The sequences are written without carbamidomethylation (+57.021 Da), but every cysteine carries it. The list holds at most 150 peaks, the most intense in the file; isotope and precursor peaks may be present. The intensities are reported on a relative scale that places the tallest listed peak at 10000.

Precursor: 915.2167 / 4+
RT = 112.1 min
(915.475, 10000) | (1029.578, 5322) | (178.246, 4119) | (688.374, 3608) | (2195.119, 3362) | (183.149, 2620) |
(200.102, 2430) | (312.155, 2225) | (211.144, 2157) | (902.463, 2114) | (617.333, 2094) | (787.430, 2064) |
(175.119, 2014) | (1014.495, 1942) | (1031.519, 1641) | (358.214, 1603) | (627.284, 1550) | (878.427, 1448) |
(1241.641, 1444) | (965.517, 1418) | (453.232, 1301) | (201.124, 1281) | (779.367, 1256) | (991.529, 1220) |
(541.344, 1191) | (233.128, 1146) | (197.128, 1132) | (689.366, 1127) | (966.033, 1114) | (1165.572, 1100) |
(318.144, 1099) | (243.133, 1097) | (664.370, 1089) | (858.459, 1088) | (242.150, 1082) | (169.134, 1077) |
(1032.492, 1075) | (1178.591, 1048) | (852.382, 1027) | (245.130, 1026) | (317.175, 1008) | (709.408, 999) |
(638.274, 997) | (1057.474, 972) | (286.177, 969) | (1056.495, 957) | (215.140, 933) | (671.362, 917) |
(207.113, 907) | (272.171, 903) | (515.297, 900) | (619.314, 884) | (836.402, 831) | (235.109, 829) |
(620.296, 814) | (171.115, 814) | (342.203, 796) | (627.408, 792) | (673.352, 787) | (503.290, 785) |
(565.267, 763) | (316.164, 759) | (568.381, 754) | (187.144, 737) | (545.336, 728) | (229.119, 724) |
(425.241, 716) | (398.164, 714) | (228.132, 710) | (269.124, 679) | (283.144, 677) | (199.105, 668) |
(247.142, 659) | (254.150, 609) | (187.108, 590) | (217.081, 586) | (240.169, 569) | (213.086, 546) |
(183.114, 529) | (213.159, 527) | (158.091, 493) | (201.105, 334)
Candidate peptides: {"AAGVPVDWEMFFLSEVNRPLSAPLEDVANSIQR": 0.90}
Modified residues: none
Matched intensity: 26%
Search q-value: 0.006
Precursor neutral mass: 3656.838 Da
Residues whose order the peaks leave open: A1-G3, V4-M10, F11-L13, S14-A22, P23-L24, S30-Q32
Peak annotations: 688.374 = y6; 2195.119 = y20; 200.102 = b3; 312.155 = int PVD; 902.463 = y8; 617.333 = y5; 787.430 = y7; 175.119 = y1; 1014.495 = y9-17; 1031.519 = y9; 1241.641 = y11; 1056.495 = b10; 503.290 = y4; 228.132 = int AGV; 254.150 = int GVP; 158.091 = y1-17; 201.105 = b3 M+1

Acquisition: Sample details: organism: Cuerna striata; material: spermatostyles (pooled from several males); extract: SDS-PAGE gel slice, in-gel tryptic digest; fraction: gel slice 4. The digesting enzyme was trypsin. MS/MS acquired on Orbitrap Fusion Lumos.